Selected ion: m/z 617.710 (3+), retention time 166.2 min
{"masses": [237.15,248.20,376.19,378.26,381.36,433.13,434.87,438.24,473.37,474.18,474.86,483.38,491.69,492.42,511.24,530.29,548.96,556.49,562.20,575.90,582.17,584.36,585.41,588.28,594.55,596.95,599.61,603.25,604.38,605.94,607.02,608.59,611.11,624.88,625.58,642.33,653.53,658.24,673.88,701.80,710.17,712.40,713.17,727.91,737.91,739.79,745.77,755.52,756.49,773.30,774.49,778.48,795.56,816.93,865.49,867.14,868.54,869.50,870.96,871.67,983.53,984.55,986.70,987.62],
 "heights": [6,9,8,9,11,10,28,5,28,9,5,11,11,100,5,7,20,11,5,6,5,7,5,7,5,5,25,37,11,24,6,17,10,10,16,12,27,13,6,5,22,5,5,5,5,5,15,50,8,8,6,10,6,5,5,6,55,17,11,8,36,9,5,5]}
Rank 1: [TMT6plex]-VLEALLPLK[Acetyl]GLEER
How sure: 99%
Competing matches: none
Mods: a TMT 6/10/11-plex tag on the N-terminus and acetylation on K9
Elemental formula: C82[13C]4H148N19[15N]O24
Calculated monoisotopic mass: 1850.1080 Da
Bonds covered: 7 of 13
Taxon: Homo sapiens
Order not fixed by the main ion series: V1-A4, P7-L8, E12-R14
Annotation:
y(3)	433.13
y(5)	603.25
y(6)	773.30
y(8)	983.53
y(8)^2	492.42
y(9)^2	548.96
b(4)	642.33
b(5)	755.52
b(6)	868.54
b(9)^2	624.88
b(10)^2	653.53
b(11)^2	710.17
y(7)-H2O^2 or b(6)^2	434.87
b(7)^2 or y(8)-H2O^2	483.38
y(5)+i	604.38
b(5)+i	756.49
b(6)+i	869.50
y(8)+i	984.55

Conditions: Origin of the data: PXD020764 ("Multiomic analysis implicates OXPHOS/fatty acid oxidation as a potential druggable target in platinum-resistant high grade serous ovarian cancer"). Taxonomy: Homo sapiens. Conditions of this sample: material: cells; health: high grade serous ovarian cancer; extract: acetyl-lysine peptide enrichment (acetylome); multiplexed conditions: cell line pairs (platinum-sensitive and resistant), carboplatin 8 h, 24 h or vehicle, plus bridge channel. The protein sample was treated with trypsin for digestion. The instrument was Orbitrap Fusion, and the fragmentation method was CID. Fragment tolerance: 0.5 m/z.